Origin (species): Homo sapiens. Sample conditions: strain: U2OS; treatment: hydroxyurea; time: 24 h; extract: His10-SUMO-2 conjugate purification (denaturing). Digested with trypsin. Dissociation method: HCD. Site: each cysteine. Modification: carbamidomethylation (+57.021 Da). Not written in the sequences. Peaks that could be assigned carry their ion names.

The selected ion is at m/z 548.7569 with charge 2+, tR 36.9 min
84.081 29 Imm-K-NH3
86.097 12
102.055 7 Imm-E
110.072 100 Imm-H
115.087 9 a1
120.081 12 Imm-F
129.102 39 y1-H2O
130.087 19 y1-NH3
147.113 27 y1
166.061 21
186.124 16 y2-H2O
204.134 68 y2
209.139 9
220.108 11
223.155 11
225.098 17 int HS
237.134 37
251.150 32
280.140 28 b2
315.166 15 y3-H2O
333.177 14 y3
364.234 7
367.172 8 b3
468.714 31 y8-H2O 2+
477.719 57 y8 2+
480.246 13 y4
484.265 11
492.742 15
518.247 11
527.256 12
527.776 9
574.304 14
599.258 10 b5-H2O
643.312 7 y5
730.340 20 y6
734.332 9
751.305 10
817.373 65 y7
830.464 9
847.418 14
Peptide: (carb)-VHSSYFEGK (confident)
Formula: C49H69N13O16
Theoretical neutral mass: 1095.4985 Da
Error: +0.7 ppm
Share of listed intensity explained: 71%
Stretches of unproven order: none